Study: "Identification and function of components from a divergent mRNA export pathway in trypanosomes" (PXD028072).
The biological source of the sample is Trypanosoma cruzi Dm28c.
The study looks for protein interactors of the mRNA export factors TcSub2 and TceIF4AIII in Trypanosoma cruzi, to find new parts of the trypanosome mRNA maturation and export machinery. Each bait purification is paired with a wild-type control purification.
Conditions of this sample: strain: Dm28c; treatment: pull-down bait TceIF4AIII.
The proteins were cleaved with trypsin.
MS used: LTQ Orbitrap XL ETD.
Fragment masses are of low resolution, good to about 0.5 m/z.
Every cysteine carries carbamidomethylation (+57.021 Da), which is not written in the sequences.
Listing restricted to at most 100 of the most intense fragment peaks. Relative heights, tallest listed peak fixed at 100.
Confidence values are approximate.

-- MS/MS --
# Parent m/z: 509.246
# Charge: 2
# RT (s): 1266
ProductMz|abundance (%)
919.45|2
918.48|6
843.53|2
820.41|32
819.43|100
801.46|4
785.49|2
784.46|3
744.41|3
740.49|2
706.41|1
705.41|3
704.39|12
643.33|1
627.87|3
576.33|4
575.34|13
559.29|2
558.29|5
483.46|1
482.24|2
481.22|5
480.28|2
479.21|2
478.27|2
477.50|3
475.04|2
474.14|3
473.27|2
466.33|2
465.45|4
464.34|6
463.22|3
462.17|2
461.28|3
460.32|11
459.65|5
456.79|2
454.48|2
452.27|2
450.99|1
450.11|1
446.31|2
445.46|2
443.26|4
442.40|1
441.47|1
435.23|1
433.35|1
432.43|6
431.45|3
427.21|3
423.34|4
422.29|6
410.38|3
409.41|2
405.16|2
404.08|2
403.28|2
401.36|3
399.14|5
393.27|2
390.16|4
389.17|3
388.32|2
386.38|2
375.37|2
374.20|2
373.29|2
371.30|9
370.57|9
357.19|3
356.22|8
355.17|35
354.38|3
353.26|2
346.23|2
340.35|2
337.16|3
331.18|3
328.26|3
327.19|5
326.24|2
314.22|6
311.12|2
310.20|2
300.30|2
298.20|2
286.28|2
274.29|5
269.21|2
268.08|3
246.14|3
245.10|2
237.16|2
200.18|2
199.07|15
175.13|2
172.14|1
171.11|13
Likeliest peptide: VVDEDGEVR - firm
Elemental formula: C41H68N12O18
Theoretical neutral mass: 1016.4775 Da
Bond coverage: 7 of 8
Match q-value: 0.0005
Organism: Trypanosoma cruzi
Precursor neutral mass: 1016.477 Da
Order not fixed by the main ion series: G6-E7
Matched peaks: 819.43 [y7], 820.41 [y7 iso1], 199.07 [b2], 171.11 [a2], 575.34 [y5], 704.39 [y6], 460.32 [y4], 918.48 [y8], 314.22 [b3], 274.29 [y2], 801.46 [y7-H2O], 576.33 [y5 iso1], 461.28 [y4 iso1], 744.41 [b7], 705.41 [y6 iso1], 175.13 [y1], 919.45 [y8 iso1]